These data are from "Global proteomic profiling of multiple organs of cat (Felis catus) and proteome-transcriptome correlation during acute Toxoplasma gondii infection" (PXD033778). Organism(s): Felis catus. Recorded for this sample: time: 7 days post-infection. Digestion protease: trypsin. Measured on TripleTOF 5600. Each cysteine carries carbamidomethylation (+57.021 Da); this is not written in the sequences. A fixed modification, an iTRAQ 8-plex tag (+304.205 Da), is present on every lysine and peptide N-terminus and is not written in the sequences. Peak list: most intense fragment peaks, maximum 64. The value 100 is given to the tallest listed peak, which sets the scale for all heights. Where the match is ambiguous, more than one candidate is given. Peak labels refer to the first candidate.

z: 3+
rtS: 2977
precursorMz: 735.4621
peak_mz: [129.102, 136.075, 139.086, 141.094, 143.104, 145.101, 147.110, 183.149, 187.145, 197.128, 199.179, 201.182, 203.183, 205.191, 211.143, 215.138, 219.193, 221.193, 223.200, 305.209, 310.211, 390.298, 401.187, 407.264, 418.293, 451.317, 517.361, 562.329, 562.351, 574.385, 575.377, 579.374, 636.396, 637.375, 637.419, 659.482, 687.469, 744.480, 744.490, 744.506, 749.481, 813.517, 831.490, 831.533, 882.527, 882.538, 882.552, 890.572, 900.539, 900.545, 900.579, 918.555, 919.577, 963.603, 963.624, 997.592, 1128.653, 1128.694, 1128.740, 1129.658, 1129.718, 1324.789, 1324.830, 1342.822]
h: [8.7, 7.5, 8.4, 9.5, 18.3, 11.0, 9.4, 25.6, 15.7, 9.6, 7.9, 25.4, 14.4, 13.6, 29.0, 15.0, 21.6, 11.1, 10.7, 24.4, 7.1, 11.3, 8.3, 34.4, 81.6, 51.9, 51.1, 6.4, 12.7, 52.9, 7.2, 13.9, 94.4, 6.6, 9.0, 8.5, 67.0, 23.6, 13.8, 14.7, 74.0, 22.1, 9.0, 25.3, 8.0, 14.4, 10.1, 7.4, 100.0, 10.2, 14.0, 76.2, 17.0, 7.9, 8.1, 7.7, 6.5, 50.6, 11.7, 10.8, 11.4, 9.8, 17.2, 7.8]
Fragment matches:
451.317 → y1
579.374 → y2
636.396 → y3
749.481 → y4
418.293 → b1
517.361 → b2
574.385 → b3
687.469 → b4
744.490 → b5
918.555 → b7
1128.694 → b9
1342.822 → b11
562.351 → y2-17
813.517 → b6-18
900.545 → b7-18
997.592 → b8-18
390.298 → a1
183.149 → internal PL-28
187.145 → internal IT-28
197.128 → internal IT-18
211.143 → internal PL
215.138 → internal IT
Interpretation: IVGLGSSPLITIIGQK
Estimated confidence: confident
Modified residues: only the fixed ones
Formula: C87[13C]14H178N24[15N]2O27
Monoisotopic mass: 2203.3765 Da
Mass error: -5.5 ppm
Matched intensity: 56%
Cleavages seen: 12 of 15
Taxon: Felis catus